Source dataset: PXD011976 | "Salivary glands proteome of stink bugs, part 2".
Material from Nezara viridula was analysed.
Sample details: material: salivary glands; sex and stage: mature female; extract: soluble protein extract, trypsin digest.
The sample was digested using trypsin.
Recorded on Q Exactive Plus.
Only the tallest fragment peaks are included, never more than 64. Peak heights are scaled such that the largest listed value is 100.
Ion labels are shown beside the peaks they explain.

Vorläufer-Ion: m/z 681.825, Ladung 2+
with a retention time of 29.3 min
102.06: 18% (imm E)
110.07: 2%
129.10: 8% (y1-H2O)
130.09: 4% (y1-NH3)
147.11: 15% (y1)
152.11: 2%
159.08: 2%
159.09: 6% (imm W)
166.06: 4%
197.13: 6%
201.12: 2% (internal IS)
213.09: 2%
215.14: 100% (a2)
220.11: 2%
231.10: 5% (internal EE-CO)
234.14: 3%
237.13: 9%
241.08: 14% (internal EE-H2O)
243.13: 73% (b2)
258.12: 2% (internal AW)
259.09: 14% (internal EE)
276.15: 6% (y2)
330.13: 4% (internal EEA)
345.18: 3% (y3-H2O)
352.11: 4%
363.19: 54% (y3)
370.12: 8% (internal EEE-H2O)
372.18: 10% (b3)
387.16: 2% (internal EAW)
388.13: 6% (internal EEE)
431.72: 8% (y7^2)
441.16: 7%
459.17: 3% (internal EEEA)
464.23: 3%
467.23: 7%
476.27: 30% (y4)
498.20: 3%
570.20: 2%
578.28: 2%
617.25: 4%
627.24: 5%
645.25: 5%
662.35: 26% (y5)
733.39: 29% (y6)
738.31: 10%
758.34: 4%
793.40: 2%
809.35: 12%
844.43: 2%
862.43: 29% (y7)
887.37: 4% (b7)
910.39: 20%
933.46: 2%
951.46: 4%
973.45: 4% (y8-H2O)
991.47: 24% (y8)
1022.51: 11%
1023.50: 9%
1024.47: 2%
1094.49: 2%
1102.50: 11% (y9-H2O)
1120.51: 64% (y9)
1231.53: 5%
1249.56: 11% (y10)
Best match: LEEEEAWISEK (near certain)
Molecular formula: C60H91N13O23 | Matched intensity: 79% | Bonds covered: 10 of 10 | Protein: Spectrin alpha chain (NEZAVI_LOCUS11186, A0A9P0HHY6) | Precursor neutral mass: 1361.635 Da
Probable co-eluting peptide: VHPMSQLSAAITAC(cam)NTESK [z=3] - 234.14 -> y2, 237.13 -> b2, 464.23 -> y4, 578.28 -> y5, 738.31 -> y6, 793.40 -> b7, 809.35 -> y7, 910.39 -> y8, 1022.51 -> b10